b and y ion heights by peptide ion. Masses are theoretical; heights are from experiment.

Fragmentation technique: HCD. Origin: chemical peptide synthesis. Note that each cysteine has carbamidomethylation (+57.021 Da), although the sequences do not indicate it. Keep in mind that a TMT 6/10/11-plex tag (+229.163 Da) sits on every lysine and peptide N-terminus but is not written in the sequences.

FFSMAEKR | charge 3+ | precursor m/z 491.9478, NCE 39
peak 175.119 I=49 y1
peak 266.692 I=100 y2 2+
peak 331.213 I=2 y3 2+
peak 366.732 I=4 y4 2+
peak 377.239 I=25 b1
peak 432.252 I=3 y5 2+
peak 475.768 I=6 y6 2+
peak 524.307 I=19 b2
peak 532.377 I=5 y2
peak 549.302 I=24 y7 2+
peak 611.339 I=39 b3
peak 650.362 I=21 b7 2+
peak 732.457 I=2 y4
peak 742.380 I=15 b4
peak 813.417 I=12 b5
peak 863.497 I=2 y5
peak 942.459 I=13 b6
peak 950.529 I=4 y6
peak 1097.598 I=4 y7

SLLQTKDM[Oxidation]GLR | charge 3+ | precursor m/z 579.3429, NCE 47
peak 175.119 I=93 y1
peak 288.203 I=9 y2
peak 317.202 I=72 b1
peak 345.224 I=31 y3
peak 430.286 I=100 b2
peak 492.260 I=6 y4
peak 543.370 I=56 b3
peak 565.371 I=10 b6 2+
peak 622.884 I=26 b7 2+
peak 671.429 I=30 b4
peak 772.477 I=11 b5

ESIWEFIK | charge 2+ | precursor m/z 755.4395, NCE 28
peak 359.213 I=60 b1
peak 376.276 I=100 y1
peak 446.245 I=36 b2
peak 489.360 I=33 y2
peak 559.329 I=82 b3
peak 636.428 I=60 y3
peak 745.408 I=32 b4
peak 765.471 I=44 y4
peak 874.451 I=47 b5
peak 951.550 I=54 y5
peak 1021.519 I=24 b6
peak 1064.634 I=10 y6
peak 1134.603 I=31 b7
peak 1151.666 I=27 y7

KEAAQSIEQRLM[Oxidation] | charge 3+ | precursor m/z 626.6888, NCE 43
peak 166.053 I=21 y1
peak 279.137 I=7 y2
peak 294.218 I=16 b1 2+
peak 358.739 I=86 b2 2+
peak 394.258 I=53 b3 2+
peak 429.776 I=36 b4 2+
peak 435.238 I=2 y3
peak 493.805 I=76 b5 2+
peak 537.321 I=100 b6 2+
peak 563.297 I=6 y4
peak 587.428 I=9 b1
peak 593.863 I=24 b7 2+
peak 658.385 I=41 b8 2+
peak 692.340 I=4 y5
peak 716.471 I=8 b2
peak 722.414 I=19 b9 2+
peak 787.508 I=9 b3
peak 858.545 I=8 b4
peak 892.456 I=2 y7
peak 986.604 I=7 b5
peak 1073.635 I=4 b6
peak 1315.762 I=2 b8

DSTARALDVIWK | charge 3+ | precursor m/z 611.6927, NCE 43
peak 345.197 I=14 b1
peak 376.276 I=56 y1
peak 380.711 I=19 b5 2+
peak 416.230 I=7 b6 2+
peak 432.229 I=5 b2
peak 472.772 I=6 b7 2+
peak 530.285 I=100 b8 2+
peak 533.277 I=16 b3
peak 562.355 I=58 y2
peak 579.819 I=13 b9 2+
peak 604.314 I=11 b4
peak 636.361 I=6 b10 2+
peak 675.439 I=17 y3
peak 729.401 I=2 b11 2+
peak 744.940 I=11 y11 2+
peak 760.415 I=2 b5
peak 774.508 I=19 y4
peak 889.534 I=6 y5
peak 944.536 I=1 b7
peak 1002.619 I=1 y6
peak 1059.563 I=11 b8
peak 1073.656 I=2 y7
peak 1158.632 I=4 b9
peak 1271.716 I=2 b10

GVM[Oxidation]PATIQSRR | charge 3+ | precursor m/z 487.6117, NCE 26
peak 175.119 I=88 y1
peak 209.630 I=5 y3 2+
peak 273.659 I=7 y4 2+
peak 287.192 I=6 b1
peak 330.201 I=19 y5 2+
peak 380.725 I=13 y6 2+
peak 386.260 I=36 b2
peak 418.252 I=20 y3
peak 464.770 I=26 y8 2+
peak 533.295 I=100 b3
peak 546.311 I=33 y4
peak 643.858 I=76 b10 2+
peak 659.395 I=17 y5
peak 701.385 I=13 b5
peak 760.442 I=29 y6
peak 802.433 I=18 b6
peak 915.517 I=5 b7

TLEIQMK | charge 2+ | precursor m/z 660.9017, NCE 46
peak 331.218 I=69 b1
peak 376.276 I=39 y1
peak 444.302 I=40 b2
peak 507.316 I=21 y2
peak 573.345 I=100 b3
peak 635.375 I=14 y3
peak 686.429 I=12 b4
peak 748.459 I=5 y4
peak 814.487 I=9 b5

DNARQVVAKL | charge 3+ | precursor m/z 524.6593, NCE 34
peak 132.102 I=4 y1
peak 330.236 I=2 y4 2+
peak 343.693 I=100 b4 2+
peak 345.197 I=51 b1
peak 407.722 I=23 b5 2+
peak 457.256 I=15 b6 2+
peak 459.240 I=19 b2
peak 489.360 I=43 y2
peak 506.790 I=20 b7 2+
peak 521.850 I=7 y7 2+
peak 530.277 I=25 b3
peak 542.309 I=13 b8 2+
peak 557.369 I=11 y8 2+
peak 560.397 I=91 y3
peak 614.390 I=79 y9 2+
peak 659.465 I=65 y4
peak 686.378 I=6 b4
peak 758.534 I=21 y5
peak 886.592 I=19 y6
peak 1012.574 I=2 b7
peak 1083.611 I=2 b8

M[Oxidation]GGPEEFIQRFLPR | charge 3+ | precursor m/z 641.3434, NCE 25
peak 175.119 I=13 y1
peak 272.172 I=15 y2
peak 377.206 I=8 b1
peak 408.746 I=4 y6 2+
peak 491.249 I=8 b3
peak 532.324 I=11 y4
peak 538.822 I=100 y8 2+
peak 603.343 I=63 y9 2+
peak 695.853 I=11 b10 2+
peak 717.344 I=30 b5
peak 744.902 I=5 y12 2+
peak 769.387 I=6 b11 2+
peak 773.412 I=34 y13 2+
peak 825.929 I=44 b12 2+
peak 846.386 I=48 b6
peak 874.456 I=10 b13 2+
peak 993.455 I=10 b7

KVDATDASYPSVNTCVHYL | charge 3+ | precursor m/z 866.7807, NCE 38
peak 266.150 I=10 y4 2+
peak 294.218 I=4 b1 2+
peak 295.165 I=8 y2
peak 343.752 I=4 b2 2+
peak 401.265 I=62 b3 2+
peak 432.224 I=23 y3
peak 436.784 I=7 b4 2+
peak 487.308 I=8 b5 2+
peak 531.293 I=3 y4
peak 544.821 I=100 b6 2+
peak 580.340 I=37 b7 2+
peak 587.428 I=10 b1
peak 623.856 I=61 b8 2+
peak 686.497 I=3 b2
peak 705.387 I=28 b9 2+
peak 753.914 I=2 b10 2+
peak 792.371 I=2 y6
peak 797.430 I=9 b11 2+
peak 801.523 I=12 b3
peak 846.964 I=1 b12 2+
peak 872.561 I=3 b4
peak 903.986 I=2 b13 2+
peak 906.414 I=2 y7
peak 973.608 I=2 b5
peak 1088.635 I=12 b6
peak 1159.672 I=5 b7
peak 1189.567 I=3 y10
peak 1246.704 I=8 b8
peak 1409.768 I=6 b9

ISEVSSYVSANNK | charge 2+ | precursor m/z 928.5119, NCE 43
peak 343.254 I=64 b1
peak 376.276 I=31 y1
peak 430.286 I=44 b2
peak 490.319 I=25 y2
peak 559.329 I=100 b3
peak 604.362 I=27 y3
peak 658.397 I=41 b4
peak 675.399 I=18 y4
peak 745.429 I=35 b5
peak 762.431 I=32 y5
peak 832.461 I=36 b6
peak 861.499 I=12 y6
peak 995.525 I=28 b7
peak 1094.593 I=15 b8
peak 1181.625 I=6 b9

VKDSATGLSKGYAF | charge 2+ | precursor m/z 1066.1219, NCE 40
peak 329.239 I=33 b1
peak 559.335 I=6 b7 2+
peak 686.497 I=29 b2
peak 801.523 I=100 b3
peak 814.466 I=26 y5
peak 838.021 I=24 b10 2+
peak 866.532 I=30 b11 2+
peak 888.555 I=18 b4
peak 901.498 I=29 y6
peak 948.064 I=18 b12 2+
peak 959.593 I=24 b5
peak 1060.640 I=10 b6
peak 1071.604 I=11 y8
peak 1117.662 I=29 b7
peak 1172.651 I=8 y9
peak 1230.746 I=19 b8
peak 1317.778 I=12 b9
peak 1330.720 I=15 y11

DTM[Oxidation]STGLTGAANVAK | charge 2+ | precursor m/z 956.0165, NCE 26
peak 345.197 I=60 b1
peak 376.276 I=100 y1
peak 446.245 I=27 b2
peak 447.313 I=89 y2
peak 546.381 I=25 y3
peak 593.280 I=21 b3
peak 660.424 I=36 y4
peak 680.312 I=17 b4
peak 731.461 I=36 y5
peak 781.360 I=24 b5
peak 783.922 I=4 y14 2+
peak 802.498 I=13 y6
peak 838.381 I=14 b6
peak 859.520 I=64 y7
peak 951.465 I=34 b7
peak 960.568 I=58 y8
peak 1052.513 I=24 b8
peak 1073.652 I=12 y9
peak 1109.535 I=8 b9
peak 1130.673 I=35 y10
peak 1180.572 I=16 b10
peak 1231.721 I=17 y11
peak 1251.609 I=14 b11
peak 1318.753 I=18 y12
peak 1365.652 I=10 b12
peak 1464.720 I=14 b13
peak 1465.788 I=17 y13
peak 1535.757 I=17 b14
peak 1566.836 I=9 y14